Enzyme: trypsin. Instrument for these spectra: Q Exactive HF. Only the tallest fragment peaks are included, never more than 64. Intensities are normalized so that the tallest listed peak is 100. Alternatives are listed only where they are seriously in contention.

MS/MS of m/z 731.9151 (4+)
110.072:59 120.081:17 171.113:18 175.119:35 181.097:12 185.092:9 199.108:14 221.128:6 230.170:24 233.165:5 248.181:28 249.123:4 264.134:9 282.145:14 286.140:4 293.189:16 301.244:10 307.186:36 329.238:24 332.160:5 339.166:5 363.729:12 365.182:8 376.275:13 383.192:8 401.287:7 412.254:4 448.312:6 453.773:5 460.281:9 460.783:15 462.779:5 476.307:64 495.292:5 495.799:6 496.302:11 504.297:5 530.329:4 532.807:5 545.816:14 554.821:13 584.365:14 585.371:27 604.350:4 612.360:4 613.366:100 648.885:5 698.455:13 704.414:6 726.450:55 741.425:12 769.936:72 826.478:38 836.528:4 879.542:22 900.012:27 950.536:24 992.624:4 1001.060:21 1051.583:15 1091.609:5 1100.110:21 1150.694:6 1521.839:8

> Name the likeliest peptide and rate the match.
[TMT6plex]-VFHLPTTTFIGGQESALPLREIIR (confidence 99%)

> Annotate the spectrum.
110.072 [imm H], 120.081 [imm F], 171.113 [internal IG], 175.119 [y1], 181.097 [internal PT-H2O], 199.108 [internal PT], 221.128 [internal TF-CO], 230.170 [intact tag], 249.123 [internal TF], 301.244 [a1], 307.186 [b3(2+)], 329.238 [b1], 363.729 [b4(2+)], 401.287 [y3], 412.254 [b5(2+)], 448.312 [a2], 453.773 [b6-H2O(2+)], 462.779 [b6(2+)], 476.307 [b2], 504.297 [b7-H2O(2+)], 530.329 [y4], 554.821 [b8-H2O(2+)], 584.365 [y10(2+)], 585.371 [a3], 613.366 [b3], 648.885 [y11(2+)], 698.455 [a4], 726.450 [b4], 741.425 [y13(2+)], 769.936 [y14(2+)], 826.478 [y15(2+)], 879.542 [y7-NH3], 900.012 [y16(2+)], 950.536 [y17(2+)], 992.624 [y8-NH3], 1001.060 [y18(2+)], 1051.583 [y19(2+)], 1100.110 [y20(2+)], 1150.694 [y10-NH3], 1521.839 [y14-NH3]

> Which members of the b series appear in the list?
b1, b2, b3, b4, b5 and b6.

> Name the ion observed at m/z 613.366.
The annotation at m/z 613.366 is b3, which stands for the first 3 residues (VFH), charge 1+.